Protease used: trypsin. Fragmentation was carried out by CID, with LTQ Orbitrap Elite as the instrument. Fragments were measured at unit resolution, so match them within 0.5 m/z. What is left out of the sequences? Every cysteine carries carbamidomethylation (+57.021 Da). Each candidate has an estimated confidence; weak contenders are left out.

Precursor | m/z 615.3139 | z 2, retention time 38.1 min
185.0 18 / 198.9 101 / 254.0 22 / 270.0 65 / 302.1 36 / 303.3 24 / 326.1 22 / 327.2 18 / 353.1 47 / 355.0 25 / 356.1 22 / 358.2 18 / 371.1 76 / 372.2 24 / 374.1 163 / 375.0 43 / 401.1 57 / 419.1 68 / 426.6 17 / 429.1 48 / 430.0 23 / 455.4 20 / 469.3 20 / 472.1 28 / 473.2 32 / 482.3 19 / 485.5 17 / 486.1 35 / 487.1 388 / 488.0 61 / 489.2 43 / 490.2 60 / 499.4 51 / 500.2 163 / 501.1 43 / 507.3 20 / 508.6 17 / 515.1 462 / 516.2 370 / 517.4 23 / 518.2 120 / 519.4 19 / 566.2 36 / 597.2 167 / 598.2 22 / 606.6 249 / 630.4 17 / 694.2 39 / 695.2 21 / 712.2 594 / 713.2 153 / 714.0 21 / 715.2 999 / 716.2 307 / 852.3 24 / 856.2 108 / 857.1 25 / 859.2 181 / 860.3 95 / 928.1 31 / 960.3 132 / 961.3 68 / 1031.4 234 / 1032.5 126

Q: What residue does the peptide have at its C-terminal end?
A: K (lysine).

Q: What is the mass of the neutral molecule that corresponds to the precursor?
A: 1228.613 Da, found by subtracting 1.00728 from the m/z and multiplying the difference by 2.

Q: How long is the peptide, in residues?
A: 11 amino acid residues.

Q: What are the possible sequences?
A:
1. VVATFPEDSHK 0.99

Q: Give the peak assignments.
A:
m/z 486.1: y4
m/z 712.2: y6 +PE
m/z 859.2: y7 +F
m/z 960.3: y8 +T
m/z 1031.4: y9 +A
m/z 198.9: b2 +VV
m/z 270.0: b3 +A
m/z 518.2: b5 +TF
m/z 694.2: y6-H2O
m/z 500.2: b5-H2O
m/z 597.2: b6-H2O
m/z 490.2: a5
m/z 501.1: b5-H2O iso1
m/z 713.2: y6 iso1
m/z 860.3: y7 iso1
m/z 961.3: y8 iso1
m/z 1032.5: y9 iso1